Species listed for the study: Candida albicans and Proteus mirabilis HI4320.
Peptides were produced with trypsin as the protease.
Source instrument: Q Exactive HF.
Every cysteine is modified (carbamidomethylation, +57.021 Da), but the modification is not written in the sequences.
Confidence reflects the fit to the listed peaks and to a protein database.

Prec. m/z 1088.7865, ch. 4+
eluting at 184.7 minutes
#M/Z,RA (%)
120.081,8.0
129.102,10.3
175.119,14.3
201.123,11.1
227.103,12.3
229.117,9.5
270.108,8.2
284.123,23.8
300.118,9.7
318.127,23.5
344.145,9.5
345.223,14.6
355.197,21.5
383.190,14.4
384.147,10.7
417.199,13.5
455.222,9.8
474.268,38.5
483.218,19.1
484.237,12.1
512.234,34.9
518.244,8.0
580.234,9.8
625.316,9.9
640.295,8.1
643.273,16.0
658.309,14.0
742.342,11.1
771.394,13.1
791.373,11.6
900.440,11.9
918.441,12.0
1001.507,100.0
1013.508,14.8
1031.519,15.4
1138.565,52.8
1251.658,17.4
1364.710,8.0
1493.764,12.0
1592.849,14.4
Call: TTDVTGTIELPEGVEMVM(+15.99)PGDNVNMIVELIHPIAMDEGLR
Probability correct: 35%
Alternatives: TTDVTGTIELPEGVEM(+15.99)VMPGDNVNMIVELIHPIAMDEGLR 30%; TTDVTGTIELPEGVEMVMPGDNVNM(+15.99)IVELIHPIAMDEGLR 25%
The site of the modification is ambiguous.
Protein: Elongation factor Tu (tufB, B4F1I0)
Protein's organism: Proteus mirabilis
Annotation, assuming the first:
y1 175.119
int(VT) 201.123
int(PE) 227.103
int(VE) 229.117
int(PGD) 270.108
int(PEG) 284.123
b3-18 300.118
b3 318.127
y3 345.223
int(PEGV) 383.190
b4 417.199
y4 474.268
int(PGDNV) 483.218
int(PEGVE) 512.234
b5 518.244
int(PEGVEM) 643.273
b7-18 658.309
b8-18 771.394
y7 791.373
b9-18 900.440
b9 918.441
y9 1001.507
y27^3 1013.508
b10 1031.519
y10 1138.565
y11 1251.658
y12 1364.710
y13 1493.764
y14 1592.849